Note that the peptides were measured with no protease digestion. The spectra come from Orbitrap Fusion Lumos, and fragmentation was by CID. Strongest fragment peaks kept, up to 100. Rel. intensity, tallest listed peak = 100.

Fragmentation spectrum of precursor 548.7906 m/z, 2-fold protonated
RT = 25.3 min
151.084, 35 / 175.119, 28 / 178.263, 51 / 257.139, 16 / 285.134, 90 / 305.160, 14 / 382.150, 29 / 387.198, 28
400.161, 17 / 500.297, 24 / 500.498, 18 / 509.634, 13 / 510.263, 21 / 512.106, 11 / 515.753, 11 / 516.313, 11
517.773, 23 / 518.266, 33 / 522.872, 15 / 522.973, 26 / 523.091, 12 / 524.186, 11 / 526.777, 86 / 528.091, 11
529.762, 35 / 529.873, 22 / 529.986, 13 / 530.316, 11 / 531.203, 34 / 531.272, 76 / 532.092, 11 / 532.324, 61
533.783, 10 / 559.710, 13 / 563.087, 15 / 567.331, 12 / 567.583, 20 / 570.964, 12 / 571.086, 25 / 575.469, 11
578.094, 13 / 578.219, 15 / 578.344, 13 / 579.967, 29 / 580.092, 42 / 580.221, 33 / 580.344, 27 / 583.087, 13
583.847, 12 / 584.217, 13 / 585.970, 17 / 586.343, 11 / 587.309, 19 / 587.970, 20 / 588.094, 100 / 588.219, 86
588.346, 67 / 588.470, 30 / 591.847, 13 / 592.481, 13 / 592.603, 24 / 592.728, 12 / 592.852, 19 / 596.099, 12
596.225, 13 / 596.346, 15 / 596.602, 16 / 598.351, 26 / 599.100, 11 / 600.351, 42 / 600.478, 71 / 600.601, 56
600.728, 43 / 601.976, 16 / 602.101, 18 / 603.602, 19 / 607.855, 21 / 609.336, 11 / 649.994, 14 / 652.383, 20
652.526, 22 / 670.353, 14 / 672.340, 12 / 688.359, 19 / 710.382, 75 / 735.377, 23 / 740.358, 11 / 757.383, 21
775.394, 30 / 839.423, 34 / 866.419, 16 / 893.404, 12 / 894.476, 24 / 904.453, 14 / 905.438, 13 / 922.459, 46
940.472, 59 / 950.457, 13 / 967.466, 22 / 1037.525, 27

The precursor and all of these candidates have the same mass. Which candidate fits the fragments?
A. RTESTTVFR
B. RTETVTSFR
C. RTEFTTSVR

Chosen: B (RTETVTSFR). Matched b and y ions: 7 for A, 11 for B and 6 for C.

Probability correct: 99%
Peak labels: 175.119: y1; 305.160: y2-NH3; 387.198: b3; 510.263: y4; 587.309: b5; 609.336: y5; 670.353: b6-H2O; 688.359: b6; 710.382: y6; 757.383: b7-H2O; 775.394: b7; 839.423: y7; 904.453: b8-H2O; 905.438: b8-NH3; 922.459: b8; 940.472: y8